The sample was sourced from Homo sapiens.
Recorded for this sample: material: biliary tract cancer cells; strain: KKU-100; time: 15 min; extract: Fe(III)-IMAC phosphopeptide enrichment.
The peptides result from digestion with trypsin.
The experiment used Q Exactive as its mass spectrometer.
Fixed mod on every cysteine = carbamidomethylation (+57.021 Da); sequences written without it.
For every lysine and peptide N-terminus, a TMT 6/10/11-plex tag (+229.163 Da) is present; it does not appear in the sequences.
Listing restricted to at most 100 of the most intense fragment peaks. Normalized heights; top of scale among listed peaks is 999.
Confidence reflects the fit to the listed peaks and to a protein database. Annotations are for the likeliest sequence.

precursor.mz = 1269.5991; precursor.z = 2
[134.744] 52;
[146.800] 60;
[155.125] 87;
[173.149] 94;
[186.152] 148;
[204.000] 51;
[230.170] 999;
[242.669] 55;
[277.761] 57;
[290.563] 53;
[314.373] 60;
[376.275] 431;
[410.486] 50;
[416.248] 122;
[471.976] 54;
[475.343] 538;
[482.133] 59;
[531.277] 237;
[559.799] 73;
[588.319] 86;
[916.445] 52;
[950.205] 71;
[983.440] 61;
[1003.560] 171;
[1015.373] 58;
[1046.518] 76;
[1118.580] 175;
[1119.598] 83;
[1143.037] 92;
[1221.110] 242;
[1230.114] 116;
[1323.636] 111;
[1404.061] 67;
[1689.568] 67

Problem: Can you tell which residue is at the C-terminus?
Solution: Lysine, i.e. K.

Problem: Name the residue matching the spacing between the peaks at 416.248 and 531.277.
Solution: Between the peaks lies a gap of 115.029, matching aspartate (D), for which the residue mass is 115.027.

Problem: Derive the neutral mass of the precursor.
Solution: From (m/z − 1.00728) × 2 we get 2537.184 Da.

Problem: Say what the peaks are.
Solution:
376.28  y1+ +K
475.34  y2+ +V
416.25  b1+ +W
531.28  b2+ +D
1003.56  b4+ +KD
1118.58  b5+ +D
1046.52  y7-H3PO4+
983.44  b12-H3PO4++
588.32  DKD internal
230.17  whole tag

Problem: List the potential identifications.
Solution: WDKDDFES(+79.97)EEEDVK [firm, 99%]

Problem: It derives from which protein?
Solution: E3 ubiquitin-protein ligase RBBP6 (RBBP6, Q7Z6E9), residues 1321 to 1334.

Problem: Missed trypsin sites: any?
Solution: 1 missed: after K3.

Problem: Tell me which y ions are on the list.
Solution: y1 and y2.